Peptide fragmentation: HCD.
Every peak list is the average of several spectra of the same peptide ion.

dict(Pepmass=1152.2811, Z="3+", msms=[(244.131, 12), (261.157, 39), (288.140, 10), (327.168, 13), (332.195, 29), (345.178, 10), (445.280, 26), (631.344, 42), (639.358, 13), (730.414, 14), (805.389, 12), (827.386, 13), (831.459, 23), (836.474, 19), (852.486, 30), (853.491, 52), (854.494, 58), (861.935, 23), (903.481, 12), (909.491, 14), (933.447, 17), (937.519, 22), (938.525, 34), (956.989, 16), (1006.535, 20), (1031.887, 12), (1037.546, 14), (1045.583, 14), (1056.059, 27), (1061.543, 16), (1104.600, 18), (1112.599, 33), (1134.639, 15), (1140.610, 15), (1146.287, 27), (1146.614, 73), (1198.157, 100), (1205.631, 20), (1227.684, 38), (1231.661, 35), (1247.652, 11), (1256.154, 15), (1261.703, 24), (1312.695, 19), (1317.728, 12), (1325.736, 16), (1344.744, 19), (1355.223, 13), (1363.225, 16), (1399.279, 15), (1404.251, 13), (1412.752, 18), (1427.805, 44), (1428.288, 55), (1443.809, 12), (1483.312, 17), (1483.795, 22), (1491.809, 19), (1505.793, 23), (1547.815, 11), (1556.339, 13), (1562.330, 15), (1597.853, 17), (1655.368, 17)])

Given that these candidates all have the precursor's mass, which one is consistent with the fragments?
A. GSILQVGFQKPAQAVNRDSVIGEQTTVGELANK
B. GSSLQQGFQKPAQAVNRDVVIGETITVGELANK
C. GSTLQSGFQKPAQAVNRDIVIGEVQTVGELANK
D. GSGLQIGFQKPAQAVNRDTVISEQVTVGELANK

GSSLQQGFQKPAQAVNRDVVIGETITVGELANK, option B.

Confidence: near certain
Peak labels: y2-NH3 244.131, y2 261.157, b4-H2O 327.168, y3 332.195, b4 345.178, y4 445.280, y6 631.344, y7 730.414, b8 805.389, y8 831.459, b9 933.447, b18^2+ 956.989, b19^2+ 1006.535, y10 1045.583, b20^2+ 1056.059, b10 1061.543, y21-H2O^2+ 1104.600, b21^2+ 1112.599, prec-H2O^3+ 1146.287, prec-NH3^3+ 1146.614, b23^2+ 1205.631, y12 1231.661, b24-NH3^2+ 1247.652, b24^2+ 1256.154, y24^2+ 1261.703, b25^2+ 1312.695, y25^2+ 1325.736, y13 1344.744, b26^2+ 1363.225, y26^2+ 1399.279, b27-NH3^2+ 1404.251, b27^2+ 1412.752, y14 1443.809, y28-NH3^2+ 1483.312, y28-NH3^2+ isotope 1483.795, y28^2+ 1491.809, b29^2+ 1505.793, b30^2+ 1562.330, b31^2+ 1597.853